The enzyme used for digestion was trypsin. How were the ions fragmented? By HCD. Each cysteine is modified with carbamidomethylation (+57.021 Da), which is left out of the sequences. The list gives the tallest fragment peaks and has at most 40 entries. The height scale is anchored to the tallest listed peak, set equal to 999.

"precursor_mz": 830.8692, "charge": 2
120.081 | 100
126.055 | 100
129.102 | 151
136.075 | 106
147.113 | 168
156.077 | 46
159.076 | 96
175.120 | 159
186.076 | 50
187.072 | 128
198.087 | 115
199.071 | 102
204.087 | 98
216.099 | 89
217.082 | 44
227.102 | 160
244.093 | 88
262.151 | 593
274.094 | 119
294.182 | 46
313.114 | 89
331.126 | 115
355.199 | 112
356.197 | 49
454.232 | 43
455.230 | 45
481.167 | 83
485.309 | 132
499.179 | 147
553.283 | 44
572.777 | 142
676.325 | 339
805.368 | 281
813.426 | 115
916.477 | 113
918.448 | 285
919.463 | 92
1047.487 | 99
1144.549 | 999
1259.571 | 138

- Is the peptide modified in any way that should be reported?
  Negative.

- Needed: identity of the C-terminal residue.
  R (arginine).

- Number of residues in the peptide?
  The peptide is 16 residues long.

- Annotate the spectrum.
  y1 +R	175.120
y2 +S	262.151
y6	676.325
y7 +E	805.368
y8 +L	918.448
y9 +E	1047.487
y10 +P	1144.549
y10^2	572.777
y11 +D	1259.571
b2 +GE	187.072
b3 +G	244.093
b6-H2O	499.179
a2	159.076
a3	216.099
internal-TD-H2O	199.071
internal-TD	217.082
internal-PE	227.102
internal-GGTD	331.126

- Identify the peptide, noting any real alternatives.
  GEGGTDPELEGELDSR [almost certain, 99%]

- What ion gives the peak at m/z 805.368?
  m/z 805.368 is y7: the last 7 residues (EGELDSR), charge 1+.

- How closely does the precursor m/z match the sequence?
  We calculate m/z 830.8685, so the error is +0.9 ppm.

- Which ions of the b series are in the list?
  b2 and b3.